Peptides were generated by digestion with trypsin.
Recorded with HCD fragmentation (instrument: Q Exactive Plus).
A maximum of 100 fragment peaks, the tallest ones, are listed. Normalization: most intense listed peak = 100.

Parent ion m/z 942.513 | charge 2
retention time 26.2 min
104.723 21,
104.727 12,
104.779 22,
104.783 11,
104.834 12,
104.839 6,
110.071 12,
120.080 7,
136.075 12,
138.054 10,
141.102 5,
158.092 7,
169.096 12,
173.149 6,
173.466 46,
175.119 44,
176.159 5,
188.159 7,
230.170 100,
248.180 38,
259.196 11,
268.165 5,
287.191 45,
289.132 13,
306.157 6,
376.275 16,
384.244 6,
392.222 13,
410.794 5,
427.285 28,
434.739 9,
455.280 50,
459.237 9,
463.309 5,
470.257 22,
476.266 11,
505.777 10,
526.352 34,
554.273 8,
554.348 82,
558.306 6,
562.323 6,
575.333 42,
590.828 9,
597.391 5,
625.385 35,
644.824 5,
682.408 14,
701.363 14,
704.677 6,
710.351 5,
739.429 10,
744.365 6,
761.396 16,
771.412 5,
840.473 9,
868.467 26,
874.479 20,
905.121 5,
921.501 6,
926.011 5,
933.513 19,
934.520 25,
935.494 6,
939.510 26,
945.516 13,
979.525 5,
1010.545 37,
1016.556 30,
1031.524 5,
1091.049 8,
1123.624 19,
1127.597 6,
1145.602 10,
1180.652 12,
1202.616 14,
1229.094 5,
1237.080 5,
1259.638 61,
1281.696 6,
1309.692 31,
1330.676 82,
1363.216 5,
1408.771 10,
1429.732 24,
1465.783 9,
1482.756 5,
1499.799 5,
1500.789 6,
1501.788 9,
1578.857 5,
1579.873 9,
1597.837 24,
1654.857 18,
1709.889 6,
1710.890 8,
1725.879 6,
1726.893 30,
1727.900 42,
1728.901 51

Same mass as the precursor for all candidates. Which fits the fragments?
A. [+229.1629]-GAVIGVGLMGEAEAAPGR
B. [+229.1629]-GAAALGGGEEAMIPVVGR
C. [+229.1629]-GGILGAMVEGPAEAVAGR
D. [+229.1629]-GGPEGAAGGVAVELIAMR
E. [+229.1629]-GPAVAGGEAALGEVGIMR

Answer E: [+229.1629]-GPAVAGGEAALGEVGIMR. How many b and y ions does each candidate match? 4 for A, 4 for B, 5 for C, 7 for D and 32 for E.

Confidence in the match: 99%
Identified fragments: 175.119 y1 | 306.157 y2 | 476.266 y4 | 575.333 y5 | 761.396 y7 | 874.479 y8 | 945.516 y9 | 1016.556 y10 | 1145.602 y11 | 1202.616 y12 | 1259.638 y13 | 1330.676 y14 | 1429.732 y15 | 1500.789 y16 | 1597.837 y17 | 287.191 b1 | 384.244 b2 | 455.280 b3 | 554.348 b4 | 625.385 b5 | 682.408 b6 | 739.429 b7 | 868.467 b8 | 939.510 b9 | 1010.545 b10 | 1123.624 b11 | 1180.652 b12 | 1309.692 b13 | 1408.771 b14 | 1465.783 b15 | 1578.857 b16 | 1709.889 b17 | 158.092 y1-17 | 289.132 y2-17 | 459.237 y4-17 | 558.306 y5-17 | 744.365 y7-17 | 1482.756 y16-18 | 921.501 b9-18 | 259.196 a1 | 427.285 a3 | 526.352 a4 | 597.391 a5 | 840.473 a8 | 1281.696 a13 | 933.513 precursor-18^2 | 141.102 internal PA-28 | 169.096 internal PA | 268.165 internal PAV | 230.170 tag ion | 1501.788 y16 13C | 1579.873 b16 13C | 1710.890 b17 13C